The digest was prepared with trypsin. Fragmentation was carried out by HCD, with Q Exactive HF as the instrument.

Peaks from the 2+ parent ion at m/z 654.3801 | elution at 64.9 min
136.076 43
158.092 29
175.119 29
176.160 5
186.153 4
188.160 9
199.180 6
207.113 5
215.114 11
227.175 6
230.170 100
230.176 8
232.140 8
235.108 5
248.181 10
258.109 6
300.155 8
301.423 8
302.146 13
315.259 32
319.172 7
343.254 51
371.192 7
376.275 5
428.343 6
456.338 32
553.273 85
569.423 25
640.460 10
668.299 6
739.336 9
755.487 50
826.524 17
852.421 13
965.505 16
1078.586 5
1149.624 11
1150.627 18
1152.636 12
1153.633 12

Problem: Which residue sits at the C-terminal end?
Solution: Arginine, i.e. R.

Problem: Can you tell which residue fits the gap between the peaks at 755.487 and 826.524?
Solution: The residue matching the gap of 71.037 is alanine (A), residue mass 71.037.

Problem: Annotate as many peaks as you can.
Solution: 230.170 is tag ion | 553.273 is y5 | 343.254 is b1 | 755.487 is b5 | 136.076 is immonium Y | 315.259 is a1 | 456.338 is b2 | 158.092 is y1-NH3 | 175.119 is y1 | 569.423 is b3 | 826.524 is b6 | 965.505 is y9 | 302.146 is y3-NH3 | 852.421 is y8 | 215.114 is y2-NH3 | 640.460 is b4 | 739.336 is y7 | 232.140 is y2 | 300.155 is internal-LAD | 319.172 is y3 | 371.192 is internal-LADA | 258.109 is internal-ADA | 227.175 is internal-LL | 199.180 is internal-LL-CO | 428.343 is a2 | 668.299 is y6 | 235.108 is internal-AY | 207.113 is internal-AY-CO

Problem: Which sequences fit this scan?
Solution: [TMT6plex]-LLLADAYSGR, firm, 99%

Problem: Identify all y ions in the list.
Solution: y1, y2, y3, y5, y6, y7, y8 and y9.